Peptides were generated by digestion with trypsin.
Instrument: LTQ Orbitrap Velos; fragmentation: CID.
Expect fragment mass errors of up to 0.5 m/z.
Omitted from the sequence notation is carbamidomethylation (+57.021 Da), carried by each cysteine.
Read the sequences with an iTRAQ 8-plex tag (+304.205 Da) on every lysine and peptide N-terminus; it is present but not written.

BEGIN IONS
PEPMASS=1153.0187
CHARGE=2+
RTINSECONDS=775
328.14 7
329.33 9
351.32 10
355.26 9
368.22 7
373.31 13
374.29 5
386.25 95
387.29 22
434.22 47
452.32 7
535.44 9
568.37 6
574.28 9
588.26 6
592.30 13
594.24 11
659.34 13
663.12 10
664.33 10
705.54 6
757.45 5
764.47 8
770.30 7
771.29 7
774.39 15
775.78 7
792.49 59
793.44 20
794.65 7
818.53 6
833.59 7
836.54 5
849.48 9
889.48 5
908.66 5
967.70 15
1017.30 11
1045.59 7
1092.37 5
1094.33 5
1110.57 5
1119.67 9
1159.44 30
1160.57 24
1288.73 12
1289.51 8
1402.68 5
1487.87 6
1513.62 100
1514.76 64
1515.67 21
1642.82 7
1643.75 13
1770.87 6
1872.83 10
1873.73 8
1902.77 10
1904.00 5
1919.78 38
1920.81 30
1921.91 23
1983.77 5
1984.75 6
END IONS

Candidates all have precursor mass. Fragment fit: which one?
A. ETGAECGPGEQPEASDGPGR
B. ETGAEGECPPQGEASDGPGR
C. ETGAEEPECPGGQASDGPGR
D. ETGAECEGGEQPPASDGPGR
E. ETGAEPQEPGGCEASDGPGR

E
b and y ion matches: 14 for A, 16 for B, 14 for C, 15 for D and 18 for E.

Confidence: 0.99
Explained peaks: 1513.62 -> y15, 386.25 -> y4, 1514.76 -> y15 isotope, 792.49 -> b5, 434.22 -> b1, 1919.78 -> b16, 1159.44 -> y12, 1920.81 -> b16 isotope, 1160.57 -> y12 isotope, 387.29 -> y4 isotope, 793.44 -> b5 isotope, 774.39 -> b5-H2O, 659.34 -> y7, 592.30 -> b3, 1017.30 -> b7, 1902.77 -> b16-NH3, 535.44 -> b2, 329.33 -> y3, 574.28 -> b3-H2O, 764.47 -> a5, 368.22 -> y4-H2O, 1642.82 -> y16, 770.30 -> y8-H2O, 1770.87 -> y18, 588.26 -> y6, 757.45 -> y15^2+, 889.48 -> b6